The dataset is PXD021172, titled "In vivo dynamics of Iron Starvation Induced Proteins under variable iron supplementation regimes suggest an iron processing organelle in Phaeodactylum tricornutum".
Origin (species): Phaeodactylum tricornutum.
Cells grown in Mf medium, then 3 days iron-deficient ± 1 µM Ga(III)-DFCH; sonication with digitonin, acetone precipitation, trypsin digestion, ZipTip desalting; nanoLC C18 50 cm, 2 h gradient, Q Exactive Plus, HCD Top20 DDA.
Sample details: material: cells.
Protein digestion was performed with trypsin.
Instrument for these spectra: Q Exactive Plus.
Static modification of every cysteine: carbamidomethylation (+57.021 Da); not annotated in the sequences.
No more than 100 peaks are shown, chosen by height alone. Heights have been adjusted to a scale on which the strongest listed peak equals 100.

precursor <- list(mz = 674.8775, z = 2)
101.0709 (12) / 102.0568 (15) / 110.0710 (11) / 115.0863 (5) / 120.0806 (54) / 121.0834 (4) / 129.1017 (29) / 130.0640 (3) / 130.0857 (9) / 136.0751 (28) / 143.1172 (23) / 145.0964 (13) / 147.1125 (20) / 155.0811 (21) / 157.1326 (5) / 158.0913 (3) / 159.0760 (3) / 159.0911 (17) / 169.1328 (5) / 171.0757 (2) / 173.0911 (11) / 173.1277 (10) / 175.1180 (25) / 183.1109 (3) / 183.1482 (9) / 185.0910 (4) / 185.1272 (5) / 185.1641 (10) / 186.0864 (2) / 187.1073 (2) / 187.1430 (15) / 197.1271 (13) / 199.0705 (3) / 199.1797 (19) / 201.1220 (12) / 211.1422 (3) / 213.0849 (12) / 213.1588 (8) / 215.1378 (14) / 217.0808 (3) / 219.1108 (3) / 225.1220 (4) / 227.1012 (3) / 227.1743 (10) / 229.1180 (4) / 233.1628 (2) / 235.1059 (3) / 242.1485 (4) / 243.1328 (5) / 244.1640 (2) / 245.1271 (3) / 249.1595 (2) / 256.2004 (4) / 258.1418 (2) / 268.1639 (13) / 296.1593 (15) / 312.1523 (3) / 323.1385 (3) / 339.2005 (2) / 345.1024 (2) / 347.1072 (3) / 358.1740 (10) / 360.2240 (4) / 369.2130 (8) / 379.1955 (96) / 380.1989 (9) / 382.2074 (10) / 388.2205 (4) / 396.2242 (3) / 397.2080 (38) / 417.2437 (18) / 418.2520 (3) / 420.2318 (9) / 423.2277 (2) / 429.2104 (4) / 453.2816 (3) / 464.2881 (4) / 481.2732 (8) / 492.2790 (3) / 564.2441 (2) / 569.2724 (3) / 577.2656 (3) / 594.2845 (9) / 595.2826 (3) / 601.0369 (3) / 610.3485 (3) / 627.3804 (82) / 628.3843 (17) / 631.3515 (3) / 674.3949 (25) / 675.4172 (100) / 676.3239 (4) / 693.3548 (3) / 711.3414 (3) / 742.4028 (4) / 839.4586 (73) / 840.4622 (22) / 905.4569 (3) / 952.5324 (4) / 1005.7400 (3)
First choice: (-17.03)-QLATLPDPLGNVK
Posterior probability: 99%
Modifications: cyclisation to pyroglutamate on the N-terminus
Mass error: +0.5 ppm
Bonds covered: 9 of 12
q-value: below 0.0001
Protein match: Delta-1-pyrroline-5-carboxylate synthase (P5CS, B7GBH2)
Residues: 395-407
Organism: Phaeodactylum tricornutum
Observed mass: 1347.740 Da
Fragment assignments: 147.1125 y1+, 360.2240 y3+, 417.2437 y4+, 627.3804 y6+, 742.4028 y7+, 839.4586 y8+, 420.2318 y8++, 952.5324 y9+, 225.1220 b2+, 296.1593 b3+, 397.2080 b4+, 129.1017 y1-H2O+, 130.0857 y1-NH3+, 610.3485 y6-NH3+, 379.1955 b4-H2O+, 492.2790 b5-H2O+, 197.1271 a2+, 268.1639 a3+, 369.2130 a4+, 145.0964 internal AT-CO, 155.0811 internal AT-H2O, 157.1326 internal LA-CO, 173.0911 internal AT, 183.1482 internal LP-CO, 185.0910 internal PD-CO, 185.1272 internal LA, 187.1430 internal TL-CO, 211.1422 internal LP, 213.0849 internal PD, 215.1378 internal TL, 382.2074 internal PLGN, 481.2732 internal PLGNV, 594.2845 internal PDPLGN, 101.0709 immonium Q, 380.1989 b4-H2O+ iso1, 595.2826 internal PDPLGN iso1, 628.3843 y6+ iso1, 840.4622 y8+ iso1